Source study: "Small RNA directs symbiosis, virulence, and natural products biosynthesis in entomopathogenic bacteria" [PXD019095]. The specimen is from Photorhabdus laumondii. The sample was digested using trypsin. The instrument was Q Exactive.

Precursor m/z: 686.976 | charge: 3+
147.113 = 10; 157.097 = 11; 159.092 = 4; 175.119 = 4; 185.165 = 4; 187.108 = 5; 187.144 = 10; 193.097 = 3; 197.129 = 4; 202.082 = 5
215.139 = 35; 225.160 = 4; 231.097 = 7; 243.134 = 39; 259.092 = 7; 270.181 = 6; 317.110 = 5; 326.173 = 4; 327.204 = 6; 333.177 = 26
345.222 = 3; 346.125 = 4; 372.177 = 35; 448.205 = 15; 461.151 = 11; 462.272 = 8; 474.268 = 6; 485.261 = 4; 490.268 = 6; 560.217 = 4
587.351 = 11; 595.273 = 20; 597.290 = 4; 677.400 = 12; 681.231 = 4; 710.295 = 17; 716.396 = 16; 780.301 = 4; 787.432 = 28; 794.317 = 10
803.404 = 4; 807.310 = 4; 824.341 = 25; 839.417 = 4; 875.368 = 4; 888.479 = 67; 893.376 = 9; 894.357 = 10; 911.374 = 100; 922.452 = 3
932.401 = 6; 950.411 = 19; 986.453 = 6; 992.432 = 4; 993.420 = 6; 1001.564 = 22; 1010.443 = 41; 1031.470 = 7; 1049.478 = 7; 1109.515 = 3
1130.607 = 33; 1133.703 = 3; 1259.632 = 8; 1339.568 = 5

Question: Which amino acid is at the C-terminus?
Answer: Residue: lysine (K).

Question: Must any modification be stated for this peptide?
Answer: Reportable modification: yes; deamidation on N16.

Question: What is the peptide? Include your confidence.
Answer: GVLGYTEDDVVSNDFN[Deamidated]GEK (0.99)

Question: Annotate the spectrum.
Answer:
147.11,y1
157.10,b2
187.11,internal VS
202.08,internal SN
231.10,internal TE
270.18,b3
317.11,internal SND
327.20,b4
333.18,y3
346.13,internal TED
448.21,y4
461.15,internal TEDD
462.27,a5
490.27,b5
595.27,y5
710.30,y6
807.31,y7-NH3
824.34,y7
911.37,y8
932.40,b9-H2O
950.41,b9
992.43,y9-H2O
993.42,y9-NH3
1010.44,y9
1031.47,b10-H2O
1049.48,b10
1109.52,y10
1339.57,y12

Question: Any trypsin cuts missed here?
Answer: The peptide contains none.

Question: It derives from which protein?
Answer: Glyceraldehyde-3-phosphate dehydrogenase (gapA, A0A6L9JG18), residues 270 to 288.

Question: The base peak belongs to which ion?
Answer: mz=911.374; ion=y8; description=the last 8 residues (SNDFNGEK), charge 1+

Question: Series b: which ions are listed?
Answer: b2, b3, b4, b5, b9 and b10.